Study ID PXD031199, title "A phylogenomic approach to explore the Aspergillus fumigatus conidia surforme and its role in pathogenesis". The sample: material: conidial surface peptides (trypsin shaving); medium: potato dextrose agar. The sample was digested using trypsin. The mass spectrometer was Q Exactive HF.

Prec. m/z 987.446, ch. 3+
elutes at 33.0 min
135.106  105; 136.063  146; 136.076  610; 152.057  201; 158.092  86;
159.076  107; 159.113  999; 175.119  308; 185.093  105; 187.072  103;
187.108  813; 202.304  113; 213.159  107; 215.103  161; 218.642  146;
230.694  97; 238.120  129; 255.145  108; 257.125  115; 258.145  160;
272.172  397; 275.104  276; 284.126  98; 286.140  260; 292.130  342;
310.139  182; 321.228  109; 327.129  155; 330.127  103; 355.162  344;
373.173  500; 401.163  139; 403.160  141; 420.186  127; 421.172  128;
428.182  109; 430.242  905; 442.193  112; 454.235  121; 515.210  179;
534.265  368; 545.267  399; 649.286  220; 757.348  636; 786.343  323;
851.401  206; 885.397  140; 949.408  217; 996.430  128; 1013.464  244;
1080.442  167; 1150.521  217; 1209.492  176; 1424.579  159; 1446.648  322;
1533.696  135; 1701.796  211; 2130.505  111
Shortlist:
  SVADVDASPSDQSPASPQAHQQPDDSAPR | high
Modified residues: none
Chemical formula: C120H186N38O50
Share of listed intensity explained: 57%
Assignments:
a2 159.113
y4 430.242
b2 187.108
y7 757.348
b4 373.173
y5 545.267
y2 272.172
b4-H2O 355.162
y1 175.119
internal VAD 286.140
y9 1013.464
y10 1150.521
y16 1701.796
y16^2 851.401
internal PSDQS 515.210
internal DV 215.103
b3 258.145
y14 1533.696
y9-NH3 996.430
internal QQ 257.125
y2-NH3 255.145
internal AS 159.076
internal SP 185.093
internal DVD 330.127
internal AD 187.072
y1-NH3 158.092